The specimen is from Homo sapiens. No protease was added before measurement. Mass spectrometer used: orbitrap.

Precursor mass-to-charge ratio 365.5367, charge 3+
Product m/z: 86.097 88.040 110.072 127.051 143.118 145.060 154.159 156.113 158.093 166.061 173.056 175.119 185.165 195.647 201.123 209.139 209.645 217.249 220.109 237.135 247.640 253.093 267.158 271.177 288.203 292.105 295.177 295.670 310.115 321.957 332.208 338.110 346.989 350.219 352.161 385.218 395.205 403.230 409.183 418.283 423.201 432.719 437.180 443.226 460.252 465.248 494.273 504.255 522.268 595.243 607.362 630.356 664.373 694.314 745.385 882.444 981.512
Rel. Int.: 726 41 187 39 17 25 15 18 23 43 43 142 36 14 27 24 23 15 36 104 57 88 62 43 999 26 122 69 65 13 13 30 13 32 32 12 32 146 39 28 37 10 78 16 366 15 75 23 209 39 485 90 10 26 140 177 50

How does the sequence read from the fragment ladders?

From precursor m/z 365.5367 and charge 3+, the neutral mass comes to 1093.588 Da.

y-ion series, C-terminus onward, starting at 19.018 (water plus a proton):
y1 175.119: +156.101 = R
y2 288.203: +113.084 = L/I
y3 403.230: +115.027 = D
y4 460.252: +57.022 = G
y6 630.356: +170.104 = a gap that fits A + V, or G + L/I (order open)
y7 745.385: +115.029 = D
y8 882.444: +137.059 = H
y9 981.512: +99.068 = V
From the last y ion to the intact peptide (MH+): 113.08 = L/I

b fragments, read from the N-terminus, starting with one proton (1.007):
b? 350.219: +349.212 = a stretch that the mass alone does not identify
b? 465.248: +115.029 = D
b? 522.268: +57.020 = G

b 522.268 plus y 460.252 differs from the neutral mass plus two protons by 113.08 = L/I

Record: peptide LVHDGLGDLR, matched; mass 1093.588 Da, calculated. The ladders do not distinguish L from I.

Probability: 0.99
Interpreted peaks: {"175.119": "y1", "288.203": "y2", "403.230": "y3", "460.252": "y4", "630.356": "y6", "745.385": "y7", "882.444": "y8", "981.512": "y9", "350.219": "b3", "465.248": "b4", "522.268": "b5", "158.093": "y1-NH3", "271.177": "y2-NH3", "385.218": "y3-H2O", "443.226": "y4-NH3", "432.719": "y8-H2O(2+)", "332.208": "b3-H2O", "504.255": "b5-H2O", "185.165": "a2", "494.273": "a5", "145.060": "internal DG-CO", "173.056": "internal DG", "209.139": "internal VH-CO", "237.135": "internal VH", "253.093": "internal HD", "310.115": "internal HDG", "352.161": "internal VHD", "409.183": "internal VHDG", "423.201": "internal HDGL", "86.097": "imm L/I", "88.040": "imm D", "110.072": "imm H"}